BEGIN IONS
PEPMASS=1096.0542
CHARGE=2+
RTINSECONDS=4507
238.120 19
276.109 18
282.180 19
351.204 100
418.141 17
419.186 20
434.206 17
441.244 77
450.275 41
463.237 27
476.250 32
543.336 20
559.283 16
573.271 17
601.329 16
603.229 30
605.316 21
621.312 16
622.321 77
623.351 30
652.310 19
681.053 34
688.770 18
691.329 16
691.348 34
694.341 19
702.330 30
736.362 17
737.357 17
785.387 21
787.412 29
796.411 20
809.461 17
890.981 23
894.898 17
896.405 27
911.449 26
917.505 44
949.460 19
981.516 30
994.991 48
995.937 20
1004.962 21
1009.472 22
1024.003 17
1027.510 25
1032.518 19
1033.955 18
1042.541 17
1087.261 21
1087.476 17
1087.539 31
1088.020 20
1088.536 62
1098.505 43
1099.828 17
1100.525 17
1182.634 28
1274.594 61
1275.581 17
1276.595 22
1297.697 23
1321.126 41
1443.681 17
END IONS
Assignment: AGQIAYSLIHQIC(cam)NGDVFGK 99%
Modified residues: carbamidomethylation on C13 | Molecular formula: C97H151N27O29S | Theoretical neutral mass: 2190.0892 Da | Precursor mass error: +2.1 ppm | Intensity explained: 39% | Bond coverage: 11 of 19 | Termini: one end was not made by the enzyme | Residues whose order the peaks leave open: A1-I4, Y6-S7, H10-Q11, G15-D16, F18-K20
Explained peaks:
351.20	y3
441.24	b5
622.32	y6
1274.59	y11
917.51	b9
450.28	y4
691.35	b7
476.25	QIAY internal
1087.54	precursor-NH3 2+
787.41	b8-NH3
1182.63	b11
896.41	y8
911.45	y16 2+
1009.47	y9
785.39	b14 2+
694.34	y12 2+
736.36	y7

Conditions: The biological material was derived from Adineta vaga. The sample: material: whole animal soluble protein extract. The peptides come from proteins digested with trypsin. MS/MS acquired on timsTOF Pro.